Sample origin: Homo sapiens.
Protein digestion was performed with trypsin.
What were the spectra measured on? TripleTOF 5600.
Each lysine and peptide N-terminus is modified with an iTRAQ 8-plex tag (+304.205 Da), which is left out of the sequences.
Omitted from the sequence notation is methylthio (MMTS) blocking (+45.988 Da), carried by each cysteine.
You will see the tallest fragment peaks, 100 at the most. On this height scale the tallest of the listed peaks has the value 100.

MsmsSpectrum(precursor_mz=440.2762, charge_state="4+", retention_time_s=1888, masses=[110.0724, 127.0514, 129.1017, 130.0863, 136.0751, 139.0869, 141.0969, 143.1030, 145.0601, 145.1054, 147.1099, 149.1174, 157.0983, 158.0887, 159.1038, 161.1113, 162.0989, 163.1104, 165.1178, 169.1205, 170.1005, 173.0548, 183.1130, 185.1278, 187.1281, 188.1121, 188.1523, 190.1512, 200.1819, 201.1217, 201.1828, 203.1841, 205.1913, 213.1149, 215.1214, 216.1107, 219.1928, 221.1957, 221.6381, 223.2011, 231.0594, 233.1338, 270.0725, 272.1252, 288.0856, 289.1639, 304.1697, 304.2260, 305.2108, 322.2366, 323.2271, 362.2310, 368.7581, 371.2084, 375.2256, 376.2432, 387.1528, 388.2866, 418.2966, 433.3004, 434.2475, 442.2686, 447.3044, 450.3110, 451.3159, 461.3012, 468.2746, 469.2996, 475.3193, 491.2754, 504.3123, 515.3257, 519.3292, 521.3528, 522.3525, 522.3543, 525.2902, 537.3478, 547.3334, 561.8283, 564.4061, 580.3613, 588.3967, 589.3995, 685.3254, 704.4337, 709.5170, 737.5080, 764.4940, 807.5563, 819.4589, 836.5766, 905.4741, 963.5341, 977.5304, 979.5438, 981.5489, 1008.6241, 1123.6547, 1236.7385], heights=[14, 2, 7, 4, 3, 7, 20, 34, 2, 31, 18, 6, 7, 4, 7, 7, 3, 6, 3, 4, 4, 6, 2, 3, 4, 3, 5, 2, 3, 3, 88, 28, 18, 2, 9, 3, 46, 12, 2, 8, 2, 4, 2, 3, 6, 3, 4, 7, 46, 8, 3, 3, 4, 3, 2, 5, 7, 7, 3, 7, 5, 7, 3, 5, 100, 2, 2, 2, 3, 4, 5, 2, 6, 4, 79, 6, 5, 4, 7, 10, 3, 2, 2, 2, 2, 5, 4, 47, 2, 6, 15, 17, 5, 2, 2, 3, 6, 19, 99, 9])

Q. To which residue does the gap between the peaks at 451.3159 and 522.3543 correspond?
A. Gap: 71.0384 | Match: alanine (A) | Residue mass: 71.0371

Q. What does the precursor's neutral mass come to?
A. 1757.076 Da, the result of (m/z minus 1.00728) times 4.

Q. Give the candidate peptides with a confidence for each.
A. KVGDDIAK
Confidence: 99%

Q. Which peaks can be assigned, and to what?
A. y_1 (451.3159), b_5 (1123.6547), b_1 (737.5080), intact tag (305.2108), b_4 (1008.6241), b_2 (836.5766), b_6 (1236.7385), internal VGDD (387.1528), y_2 (522.3543), y_6-NH3 (905.4741), a_1 (709.5170), internal VGD (272.1252), b_3++ (447.3044)

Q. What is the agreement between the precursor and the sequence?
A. Computed m/z 440.2777, giving -3.3 ppm error.

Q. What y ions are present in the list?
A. y1 and y2.